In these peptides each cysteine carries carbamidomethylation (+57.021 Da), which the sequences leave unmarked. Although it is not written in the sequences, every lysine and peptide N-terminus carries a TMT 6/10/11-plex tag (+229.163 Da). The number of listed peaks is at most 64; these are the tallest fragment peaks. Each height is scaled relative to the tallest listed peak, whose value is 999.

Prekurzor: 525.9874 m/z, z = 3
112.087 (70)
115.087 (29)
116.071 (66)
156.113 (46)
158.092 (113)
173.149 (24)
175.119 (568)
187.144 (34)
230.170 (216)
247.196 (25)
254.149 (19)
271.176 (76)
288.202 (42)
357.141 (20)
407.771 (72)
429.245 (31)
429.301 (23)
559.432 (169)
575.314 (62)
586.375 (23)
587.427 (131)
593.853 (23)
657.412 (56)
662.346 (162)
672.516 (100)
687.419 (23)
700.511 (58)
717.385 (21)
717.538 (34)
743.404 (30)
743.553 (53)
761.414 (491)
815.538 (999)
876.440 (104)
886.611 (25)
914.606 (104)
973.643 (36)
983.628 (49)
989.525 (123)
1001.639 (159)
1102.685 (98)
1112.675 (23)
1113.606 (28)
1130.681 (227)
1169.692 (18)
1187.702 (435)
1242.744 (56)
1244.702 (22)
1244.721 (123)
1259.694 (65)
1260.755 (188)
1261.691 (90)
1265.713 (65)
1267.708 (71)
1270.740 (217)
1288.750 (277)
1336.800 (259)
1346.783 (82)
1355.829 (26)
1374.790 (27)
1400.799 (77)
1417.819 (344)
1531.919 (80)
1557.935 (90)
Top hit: KLDVSEGTIR (prob. 99%)
Elemental formula: C63[13C]8H124N16[15N]2O21
Calculated monoisotopic mass: 1574.9398 Da
Precursor mass error: +0.4 ppm
Share of listed intensity explained: 72%
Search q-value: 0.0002
Order not fixed by the main ion series: none
Fragment ions: 175.119 y1, 288.202 y2, 575.314 y5, 662.346 y6, 761.414 y7, 876.440 y8, 989.525 y9, 587.427 b1, 700.511 b2, 815.538 b3, 914.606 b4, 1001.639 b5, 1130.681 b6, 1187.702 b7, 1288.750 b8, 158.092 y1-NH3, 271.176 y2-NH3, 429.245 y4-NH3, 743.404 y7-H2O, 983.628 b5-H2O, 1112.675 b6-H2O, 1169.692 b7-H2O, 1270.740 b8-H2O, 559.432 a1, 672.516 a2, 886.611 a4, 973.643 a5, 1102.685 a6, 1260.755 a8, 112.087 imm R-NH3, 230.170 tag ion

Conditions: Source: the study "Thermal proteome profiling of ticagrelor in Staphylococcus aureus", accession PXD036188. The sample was obtained from Staphylococcus aureus. Sample conditions: tmt mix: ticagrelor doses and temperatures (2D thermal proteome profiling). Digestion of the proteins employed trypsin. Acquisition instrument: Q Exactive.